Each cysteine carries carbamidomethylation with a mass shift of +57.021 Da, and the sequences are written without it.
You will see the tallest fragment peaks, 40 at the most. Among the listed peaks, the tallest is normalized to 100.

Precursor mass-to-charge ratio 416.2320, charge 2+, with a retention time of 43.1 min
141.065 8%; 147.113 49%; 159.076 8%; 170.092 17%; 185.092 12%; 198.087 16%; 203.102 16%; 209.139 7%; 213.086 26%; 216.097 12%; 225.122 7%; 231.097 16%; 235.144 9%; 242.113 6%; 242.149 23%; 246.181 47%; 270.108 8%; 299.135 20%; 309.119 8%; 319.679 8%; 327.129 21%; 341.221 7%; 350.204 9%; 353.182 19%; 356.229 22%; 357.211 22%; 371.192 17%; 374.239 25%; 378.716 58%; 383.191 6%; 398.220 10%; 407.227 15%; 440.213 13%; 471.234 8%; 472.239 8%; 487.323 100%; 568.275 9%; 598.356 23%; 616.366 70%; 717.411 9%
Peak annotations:
y1: 147.113
y2: 246.181
y3: 374.239
y4: 487.323
y5: 616.366
y6: 717.411
b3: 216.097
y3-H2O: 356.229
y3-NH3: 357.211
y5-H2O: 598.356
y6-H2O++: 350.204
y7-H2O++: 378.716
b3-H2O: 198.087
b4-H2O: 327.129
b5-H2O: 440.213
b6-H2O: 568.275
parent-H2O++: 407.227
int(GT-H2O): 141.065
int(GT): 159.076
int(TE-CO): 203.102
int(TE-H2O): 213.086
int(TE): 231.097
int(IQ): 242.149
int(EIQ-H2O): 353.182
int(EIQ): 371.192
int(TEIQ): 472.239
Putative peptide: GGTEIQVK [confident]
Modifications: none; Molecular formula: C35H62N10O13; Calculated mass: 830.4498 Da; Precursor error: -0.4 ppm; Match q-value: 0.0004; Protein's organism: Bdellovibrio bacteriovorus; Order taken from the database: none

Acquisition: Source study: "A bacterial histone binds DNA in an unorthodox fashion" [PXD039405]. Experimental condition: organism: Bdellovibrio bacteriovorus; material: cells; extract: whole cell extract; method: Q Exactive, HCD, 120 min gradient. Protease for the digest: trypsin. Which fragmentation method? HCD.